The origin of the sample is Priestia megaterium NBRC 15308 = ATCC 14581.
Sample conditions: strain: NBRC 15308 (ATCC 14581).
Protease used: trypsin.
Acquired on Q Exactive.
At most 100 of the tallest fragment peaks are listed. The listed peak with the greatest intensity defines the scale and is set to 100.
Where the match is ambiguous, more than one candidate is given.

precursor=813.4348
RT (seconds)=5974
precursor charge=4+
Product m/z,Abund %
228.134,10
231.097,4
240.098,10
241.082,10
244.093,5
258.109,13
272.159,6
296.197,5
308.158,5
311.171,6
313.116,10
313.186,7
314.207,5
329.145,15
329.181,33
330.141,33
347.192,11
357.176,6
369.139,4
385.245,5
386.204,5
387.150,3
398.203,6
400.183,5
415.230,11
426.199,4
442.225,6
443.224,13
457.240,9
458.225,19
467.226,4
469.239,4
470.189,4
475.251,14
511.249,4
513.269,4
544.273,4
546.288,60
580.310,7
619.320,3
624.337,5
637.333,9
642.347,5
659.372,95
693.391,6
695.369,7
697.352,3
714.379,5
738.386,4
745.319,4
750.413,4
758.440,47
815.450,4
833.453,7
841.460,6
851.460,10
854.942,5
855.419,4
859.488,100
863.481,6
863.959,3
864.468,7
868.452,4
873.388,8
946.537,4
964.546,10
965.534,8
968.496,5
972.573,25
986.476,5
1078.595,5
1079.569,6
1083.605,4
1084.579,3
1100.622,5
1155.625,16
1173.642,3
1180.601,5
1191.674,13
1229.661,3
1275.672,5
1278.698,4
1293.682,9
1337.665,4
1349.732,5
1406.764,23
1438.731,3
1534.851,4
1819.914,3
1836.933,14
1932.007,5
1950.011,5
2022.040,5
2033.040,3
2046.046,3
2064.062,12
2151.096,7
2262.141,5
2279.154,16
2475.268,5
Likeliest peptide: SQNITGIIDHTLLKADATEEQITVLAQEAK, probability 99%
Modifications: none
Monoisotopic mass: 3249.7093 Da
Bond coverage: 17 of 29
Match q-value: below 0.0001
Organism: Priestia megaterium
Precursor neutral mass: 3249.710 Da
Residues the ladder does not order: S1-N3, G6-I7, I8-T11, A15-E19, E28-K30
Fragment ions:
228.134,int NI
231.097,int TE
240.098,int EQ-H2O
258.109,int EQ
272.159,int ITG
296.197,int ITV-H2O
313.116,b_3-NH3+
313.186,int LAQ
314.207,int ITV
329.145,int AQE
329.181,y_3-H2O+
330.141,b_3+
347.192,y_3+
369.139,int EEQ-H2O
385.245,int ITGI
386.204,int NITG
387.150,int EEQ
400.183,int AQEA
415.230,a_4+
426.199,b_4-NH3+
443.224,b_4+
457.240,y_4-H2O+
458.225,y_4-NH3+
467.226,int IDHT
475.251,y_4+
544.273,b_5+
546.288,y_5+
642.347,y_6-NH3+
659.372,y_6+
695.369,b_13-NH3++
697.352,b_7-NH3+
714.379,b_7+
758.440,y_7+
859.488,y_8+
972.573,y_9+
1083.605,y_10-NH3+
1100.622,y_10+
1180.601,b_11+
1275.672,b_12-H2O+
1293.682,b_12+
1406.764,b_13+
1534.851,b_14+
2022.040,b_19+
2151.096,b_20+
2262.141,b_21-NH3+
2279.154,b_21+
2475.268,b_23-H2O+
Another precursor seems to contribute: AGDIIPEVVNVIEEK (2+, m/z 812.94): b_3+ 244.093, b_4+ 357.176, y_10+ 1155.625, b_13+ 1349.732